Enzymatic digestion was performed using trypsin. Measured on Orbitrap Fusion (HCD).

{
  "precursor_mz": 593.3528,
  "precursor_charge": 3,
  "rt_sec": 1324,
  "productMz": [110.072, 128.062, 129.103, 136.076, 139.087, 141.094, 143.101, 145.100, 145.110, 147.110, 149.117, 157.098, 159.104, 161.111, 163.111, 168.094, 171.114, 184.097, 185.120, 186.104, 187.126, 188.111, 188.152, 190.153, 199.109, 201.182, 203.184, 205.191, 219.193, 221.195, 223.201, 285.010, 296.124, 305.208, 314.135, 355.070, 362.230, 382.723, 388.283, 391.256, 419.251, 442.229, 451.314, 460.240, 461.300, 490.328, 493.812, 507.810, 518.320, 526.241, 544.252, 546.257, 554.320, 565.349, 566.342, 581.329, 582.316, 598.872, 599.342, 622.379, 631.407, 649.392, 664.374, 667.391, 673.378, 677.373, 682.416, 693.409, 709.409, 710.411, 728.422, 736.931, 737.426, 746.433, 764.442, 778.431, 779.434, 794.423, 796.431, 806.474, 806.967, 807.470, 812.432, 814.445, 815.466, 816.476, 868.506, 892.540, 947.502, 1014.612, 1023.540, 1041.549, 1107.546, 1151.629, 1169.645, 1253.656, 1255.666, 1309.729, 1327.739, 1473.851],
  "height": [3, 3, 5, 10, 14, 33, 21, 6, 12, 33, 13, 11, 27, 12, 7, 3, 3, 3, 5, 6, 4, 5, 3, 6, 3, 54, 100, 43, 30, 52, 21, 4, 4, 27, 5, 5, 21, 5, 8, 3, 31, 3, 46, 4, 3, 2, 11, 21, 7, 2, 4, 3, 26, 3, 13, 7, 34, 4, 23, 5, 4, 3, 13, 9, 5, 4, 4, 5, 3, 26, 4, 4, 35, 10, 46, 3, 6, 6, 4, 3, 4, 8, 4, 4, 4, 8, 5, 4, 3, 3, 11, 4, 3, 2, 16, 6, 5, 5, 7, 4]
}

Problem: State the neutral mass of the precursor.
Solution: The expression (m/z − 1.00728) × 3 evaluates to 1777.037 Da.

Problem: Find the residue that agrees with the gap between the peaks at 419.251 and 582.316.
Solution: A difference of 163.065 is observed; it matches tyrosine (Y), residue mass 163.063.

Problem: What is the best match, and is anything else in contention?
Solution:
* [+304.2054]-GGYK[+304.2054]PTDK[+304.2054] 99%

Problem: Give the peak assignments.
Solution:
136.076: immonium Y
305.208: cleaved tag
362.230: b1
382.723: y4^2+
391.256: a2
419.251: b2
451.314: y1
507.810: b4^2+
554.320: a3
566.342: y2
582.316: b3
598.872: y5^2+
631.407: internal K[+304.2054]PT
664.374: b7^2+
667.391: y3
746.433: y4-18
764.442: y4
1014.612: b4
1309.729: b7-18
1327.739: b7